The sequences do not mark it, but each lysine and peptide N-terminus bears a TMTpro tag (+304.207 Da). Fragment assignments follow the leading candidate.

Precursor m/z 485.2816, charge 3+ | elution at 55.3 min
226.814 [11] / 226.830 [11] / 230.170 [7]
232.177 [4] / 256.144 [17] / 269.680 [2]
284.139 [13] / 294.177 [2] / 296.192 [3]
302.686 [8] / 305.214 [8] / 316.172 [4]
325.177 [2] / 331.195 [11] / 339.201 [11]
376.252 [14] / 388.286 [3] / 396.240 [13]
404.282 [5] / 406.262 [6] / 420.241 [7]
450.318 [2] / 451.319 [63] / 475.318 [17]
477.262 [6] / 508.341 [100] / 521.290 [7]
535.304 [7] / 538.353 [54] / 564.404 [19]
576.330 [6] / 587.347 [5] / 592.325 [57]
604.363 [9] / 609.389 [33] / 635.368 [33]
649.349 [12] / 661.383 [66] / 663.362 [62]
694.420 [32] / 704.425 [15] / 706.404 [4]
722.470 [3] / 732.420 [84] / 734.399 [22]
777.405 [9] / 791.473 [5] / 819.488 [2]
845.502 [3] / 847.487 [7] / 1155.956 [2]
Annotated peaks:
305.214  tag ion
339.201  y3-NH3(2+)
396.240  y4(2+)
406.262  b1
451.319  y1
508.341  y2
535.304  b2
592.325  b3
635.368  a4
663.362  b4
694.420  y3
791.473  y4
Ranking: {"TEGAPWGK": "99%"}
Chemical formula: C54[13C]14H106N12[15N]4O18 | Calculated mass: 1452.8222 Da | Share of listed intensity explained: 44% | Protein: ABC-type Dipeptide transport protein, periplasmic (dppA, Q6MQU9) | Location: 264-271
Probable co-eluting peptide: AVEGALASK [z=3] - b2 475.318, y2 538.353, b3 604.363, y3 609.389, b4 661.383, y4 722.470, b5 732.420, b6 845.502

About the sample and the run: This sample is of Bdellovibrio bacteriovorus HD100 origin. Experimental condition: strain: HD100 and K-12 MG1655; material: cell pellet; genotype: wild type; medium: Ca/HEPES buffer. Proteolysis was carried out with trypsin. Tandem mass spectra were obtained on Orbitrap Fusion Lumos.